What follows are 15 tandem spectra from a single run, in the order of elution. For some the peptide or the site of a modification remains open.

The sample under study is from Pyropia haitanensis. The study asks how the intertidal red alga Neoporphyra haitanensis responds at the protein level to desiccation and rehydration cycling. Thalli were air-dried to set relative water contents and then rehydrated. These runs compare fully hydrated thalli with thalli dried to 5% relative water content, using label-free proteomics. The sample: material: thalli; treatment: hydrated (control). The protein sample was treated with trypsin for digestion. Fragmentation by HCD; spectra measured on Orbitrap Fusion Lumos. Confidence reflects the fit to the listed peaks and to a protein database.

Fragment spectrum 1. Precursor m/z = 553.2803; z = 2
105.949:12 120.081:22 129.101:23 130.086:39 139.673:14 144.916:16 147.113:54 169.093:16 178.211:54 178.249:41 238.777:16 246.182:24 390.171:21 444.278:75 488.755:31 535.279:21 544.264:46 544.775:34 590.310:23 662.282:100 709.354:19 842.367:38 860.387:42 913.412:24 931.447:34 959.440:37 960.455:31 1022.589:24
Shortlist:
#1 EGPLQDPTVK and a sodium ion in place of a proton (+21.982 Da), position not fixed by the fragments (90%)
Assigned peaks: 129.101 y1-H2O, 130.086 y1-NH3, 147.113 y1, 246.182 y2, 444.278 y4, 488.755 y9++, 544.264 precursor-H2O++, 544.775 precursor-NH3++, 662.282 b6, 709.354 y6, 842.367 b8-H2O, 860.387 b8, 931.447 a9, 959.440 b9

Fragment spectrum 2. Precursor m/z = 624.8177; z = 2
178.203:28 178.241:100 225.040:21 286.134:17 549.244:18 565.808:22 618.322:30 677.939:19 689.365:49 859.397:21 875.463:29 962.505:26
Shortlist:
#1 DGLSSVASAAGGAGK as its M+1 isotope (90%)
Assigned peaks: 286.134 b3, 618.322 y8, 689.365 y9, 875.463 y11, 962.505 y12

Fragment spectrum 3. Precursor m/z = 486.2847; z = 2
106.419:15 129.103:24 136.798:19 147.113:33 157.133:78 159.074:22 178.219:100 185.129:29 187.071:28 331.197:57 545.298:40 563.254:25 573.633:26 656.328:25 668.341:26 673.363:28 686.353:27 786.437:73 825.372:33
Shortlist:
#1 ALLQVDPSK as its M+1 isotope (99%)
Assigned peaks: 129.103 y1-H2O, 147.113 y1, 157.133 a2, 185.129 b2, 331.197 y3, 545.298 y5, 656.328 y6-NH3, 673.363 y6, 786.437 y7

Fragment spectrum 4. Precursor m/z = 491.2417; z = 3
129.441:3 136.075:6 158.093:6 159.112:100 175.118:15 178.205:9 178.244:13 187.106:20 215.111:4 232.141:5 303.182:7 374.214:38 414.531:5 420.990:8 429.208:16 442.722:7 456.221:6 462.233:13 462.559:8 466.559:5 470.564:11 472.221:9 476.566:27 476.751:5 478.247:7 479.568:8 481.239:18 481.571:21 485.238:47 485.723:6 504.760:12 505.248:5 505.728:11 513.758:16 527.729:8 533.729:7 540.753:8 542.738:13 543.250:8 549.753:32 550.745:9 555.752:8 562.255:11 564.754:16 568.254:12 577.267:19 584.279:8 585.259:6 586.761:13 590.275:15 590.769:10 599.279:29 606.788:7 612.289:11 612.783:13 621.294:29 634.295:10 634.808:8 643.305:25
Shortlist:
#1 SVITTTISAADAAGR with a calcium ion in place of two protons (+37.947 Da); the site is not settled (90%)
Assigned peaks: 158.093 y1-NH3, 159.112 a2, 175.118 y1, 187.106 b2, 215.111 y2-NH3, 232.141 y2, 303.182 y3, 374.214 y4, 429.208 y13+++, 485.238 precursor-H2O+++, 485.723 y10++, 527.729 y11-NH3++, 586.761 y12++, 634.295 y13-H2O++, 643.305 y13++

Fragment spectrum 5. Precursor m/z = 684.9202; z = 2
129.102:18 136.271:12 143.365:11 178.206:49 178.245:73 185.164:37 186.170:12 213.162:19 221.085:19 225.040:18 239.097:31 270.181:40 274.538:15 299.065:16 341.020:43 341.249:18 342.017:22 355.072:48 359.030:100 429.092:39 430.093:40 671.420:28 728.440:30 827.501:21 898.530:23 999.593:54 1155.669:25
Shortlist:
#1 VLGVTAVGPTIAAAK as its M+1 isotope (99%)
Assigned peaks: 129.102 y1-H2O, 185.164 a2, 213.162 b2, 270.181 b3, 671.420 y7, 728.440 y8, 827.501 y9, 898.530 y10, 999.593 y11, 1155.669 y13

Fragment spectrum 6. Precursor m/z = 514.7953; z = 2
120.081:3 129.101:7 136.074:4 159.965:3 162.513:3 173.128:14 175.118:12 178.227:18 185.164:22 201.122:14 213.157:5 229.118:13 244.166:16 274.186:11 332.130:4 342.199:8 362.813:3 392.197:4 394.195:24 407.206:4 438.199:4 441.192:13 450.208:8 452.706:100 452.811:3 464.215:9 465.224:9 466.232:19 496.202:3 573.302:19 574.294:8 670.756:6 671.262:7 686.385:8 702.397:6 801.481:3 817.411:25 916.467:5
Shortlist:
#1 DLLLPSDVR as its M+1 isotope (99%)
Assigned peaks: 175.118 y1, 201.122 a2, 229.118 b2, 274.186 y2, 342.199 b3, 573.302 y5, 686.385 y6

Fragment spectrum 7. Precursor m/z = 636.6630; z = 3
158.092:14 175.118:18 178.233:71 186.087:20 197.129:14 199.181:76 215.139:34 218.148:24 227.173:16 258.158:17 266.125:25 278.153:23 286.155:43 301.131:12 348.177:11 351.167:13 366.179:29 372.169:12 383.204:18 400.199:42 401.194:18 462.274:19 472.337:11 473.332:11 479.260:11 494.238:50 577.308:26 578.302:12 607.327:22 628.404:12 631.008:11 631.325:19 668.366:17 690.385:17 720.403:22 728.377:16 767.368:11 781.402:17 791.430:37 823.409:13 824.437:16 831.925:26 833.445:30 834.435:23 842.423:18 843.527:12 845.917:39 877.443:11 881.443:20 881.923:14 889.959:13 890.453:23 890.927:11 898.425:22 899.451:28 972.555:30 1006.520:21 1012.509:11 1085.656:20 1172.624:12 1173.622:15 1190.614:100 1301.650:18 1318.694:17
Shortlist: no peptide assigned

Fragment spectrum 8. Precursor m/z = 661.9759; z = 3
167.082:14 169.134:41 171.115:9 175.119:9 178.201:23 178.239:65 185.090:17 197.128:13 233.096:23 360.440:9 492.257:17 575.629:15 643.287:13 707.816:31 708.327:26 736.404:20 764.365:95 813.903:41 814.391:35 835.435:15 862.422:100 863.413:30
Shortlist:
#1 EMPVLEDAEIGATNPYGR and a sodium ion in place of a proton (+21.982 Da), position not fixed by the fragments (40%)
Assigned peaks: 169.134 internal PV-CO, 171.115 internal IG, 175.119 y1, 197.128 internal PV, 233.096 a2, 492.257 y4, 643.287 y12++, 707.816 y13++, 764.365 y14++, 813.903 y15++, 862.422 y16++

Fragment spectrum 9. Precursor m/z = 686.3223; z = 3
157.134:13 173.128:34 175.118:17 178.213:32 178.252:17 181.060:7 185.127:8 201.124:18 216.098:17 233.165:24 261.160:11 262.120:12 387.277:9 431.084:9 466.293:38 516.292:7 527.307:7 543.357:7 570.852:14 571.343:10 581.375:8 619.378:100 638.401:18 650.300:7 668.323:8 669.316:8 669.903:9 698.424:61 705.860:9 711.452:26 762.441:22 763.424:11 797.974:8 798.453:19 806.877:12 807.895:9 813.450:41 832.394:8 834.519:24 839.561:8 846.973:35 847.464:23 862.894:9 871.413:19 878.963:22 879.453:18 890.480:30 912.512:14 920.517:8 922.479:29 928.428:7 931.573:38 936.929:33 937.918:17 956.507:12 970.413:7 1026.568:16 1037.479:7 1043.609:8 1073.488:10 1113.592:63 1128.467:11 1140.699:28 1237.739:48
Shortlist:
#1 ALMESDLGMMPNSDGVVIR and a sodium ion in place of a proton (+21.982 Da), position not fixed by the fragments (40%)
Assigned peaks: 157.134 a2, 175.118 y1, 185.127 b2, 387.277 y3, 543.357 y5, 806.877 y15++, 862.894 y16-NH3++, 871.413 y16++, 936.929 y17++, 956.507 y9, 970.413 b9

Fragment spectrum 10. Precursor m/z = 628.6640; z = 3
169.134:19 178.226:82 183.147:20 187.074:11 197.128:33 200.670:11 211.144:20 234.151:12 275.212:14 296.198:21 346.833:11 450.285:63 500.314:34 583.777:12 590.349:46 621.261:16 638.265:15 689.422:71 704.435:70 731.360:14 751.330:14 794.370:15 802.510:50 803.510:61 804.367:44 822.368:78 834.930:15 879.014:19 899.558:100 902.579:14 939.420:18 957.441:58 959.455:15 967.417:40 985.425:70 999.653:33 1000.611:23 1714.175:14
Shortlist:
#1 ESGGLGDLAYPLVSDLKK with a sodium ion in place of a proton (+21.982 Da) (unlocalised) (40%)
Assigned peaks: 211.144 internal PL, 275.212 y2, 450.285 y8++, 590.349 y5, 689.422 y6, 751.330 b8, 794.370 a9, 802.510 y7, 804.367 b9-H2O, 822.368 b9, 899.558 y8, 957.441 a10, 967.417 b10-H2O, 985.425 b10

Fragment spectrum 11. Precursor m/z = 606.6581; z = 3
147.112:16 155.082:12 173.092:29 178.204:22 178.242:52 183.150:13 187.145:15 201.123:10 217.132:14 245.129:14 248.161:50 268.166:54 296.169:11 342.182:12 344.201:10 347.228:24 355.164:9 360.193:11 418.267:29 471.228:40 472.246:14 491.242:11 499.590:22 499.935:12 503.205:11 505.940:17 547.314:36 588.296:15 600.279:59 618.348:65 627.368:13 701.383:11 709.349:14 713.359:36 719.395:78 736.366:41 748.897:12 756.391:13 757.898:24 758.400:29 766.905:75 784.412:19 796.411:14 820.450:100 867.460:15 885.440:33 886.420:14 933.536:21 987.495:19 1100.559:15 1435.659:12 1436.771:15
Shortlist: no peptide assigned

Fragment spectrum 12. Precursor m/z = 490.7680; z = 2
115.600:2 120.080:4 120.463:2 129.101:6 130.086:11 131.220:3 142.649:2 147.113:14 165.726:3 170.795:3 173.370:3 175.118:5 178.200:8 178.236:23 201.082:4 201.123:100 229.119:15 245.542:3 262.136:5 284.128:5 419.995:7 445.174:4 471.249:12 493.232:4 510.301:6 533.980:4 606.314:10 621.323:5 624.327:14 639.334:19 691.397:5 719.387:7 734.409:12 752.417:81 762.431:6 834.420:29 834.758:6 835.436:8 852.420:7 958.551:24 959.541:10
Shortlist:
#1 DILEILDK plus a sodium ion in place of a proton (+21.982 Da), site not determined (90%)
Assigned peaks: 129.101 y1-H2O, 130.086 y1-NH3, 147.113 y1, 201.123 a2, 229.119 b2, 262.136 y2, 493.232 b4, 606.314 b5, 621.323 y5-H2O, 639.334 y5, 691.397 a6, 719.387 b6, 734.409 y6-H2O, 752.417 y6, 834.420 b7

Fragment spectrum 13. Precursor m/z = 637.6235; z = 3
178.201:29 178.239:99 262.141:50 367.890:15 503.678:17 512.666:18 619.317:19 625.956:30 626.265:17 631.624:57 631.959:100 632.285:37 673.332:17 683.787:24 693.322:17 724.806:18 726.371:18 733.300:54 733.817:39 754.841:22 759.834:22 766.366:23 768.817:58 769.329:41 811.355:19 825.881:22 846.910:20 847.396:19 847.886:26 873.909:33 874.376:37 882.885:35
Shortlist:
#1 ESYWYQELGTVAAIDK with a calcium ion in place of two protons (+37.947 Da); the site is not settled (20%)
#2 ESYWYQEIGTVAAIDK plus a calcium ion in place of two protons (+37.947 Da), site not determined (10%)
Assigned peaks under the best match: 262.141 y2, 631.624 precursor-H2O+++, 631.959 precursor-H2O+++ isotope, 673.332 y12++, 766.366 y13++, 847.886 y14++, 882.885 y15-NH3++

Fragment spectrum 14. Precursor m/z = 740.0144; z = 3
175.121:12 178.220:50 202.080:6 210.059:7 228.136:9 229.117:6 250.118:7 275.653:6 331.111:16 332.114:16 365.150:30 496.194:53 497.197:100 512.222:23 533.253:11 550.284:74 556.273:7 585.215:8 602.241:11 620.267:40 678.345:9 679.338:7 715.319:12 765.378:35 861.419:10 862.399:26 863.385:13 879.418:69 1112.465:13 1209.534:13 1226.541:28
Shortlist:
#1 GGLDFLKDDENINSQPFMR + a sodium ion in place of a proton (+21.982 Da) (site open) (90%)
Assigned peaks: 175.121 y1, 228.136 b3, 365.150 b4, 512.222 b5, 533.253 y4-NH3, 550.284 y4, 678.345 y5, 765.378 y6, 861.419 y7-H2O, 862.399 y7-NH3, 879.418 y7, 1226.541 b11

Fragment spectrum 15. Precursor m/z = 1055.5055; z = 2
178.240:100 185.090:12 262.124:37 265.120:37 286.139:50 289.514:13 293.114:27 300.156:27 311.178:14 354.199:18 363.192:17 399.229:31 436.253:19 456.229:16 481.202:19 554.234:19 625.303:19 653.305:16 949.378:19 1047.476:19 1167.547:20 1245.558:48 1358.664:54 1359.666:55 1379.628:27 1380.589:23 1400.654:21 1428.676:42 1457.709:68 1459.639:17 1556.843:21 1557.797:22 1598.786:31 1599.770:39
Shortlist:
#1 EYFNVVISEFEAPSLTDK with a sodium ion in place of a proton (+21.982 Da) (unlocalised) (40%)
Assigned peaks: 265.120 a2, 293.114 b2, 363.192 y3, 399.229 internal PSLT, 554.234 b4, 625.303 a5, 653.305 b5, 1245.558 y11, 1358.664 y12, 1359.666 y12 isotope, 1379.628 b11, 1457.709 y13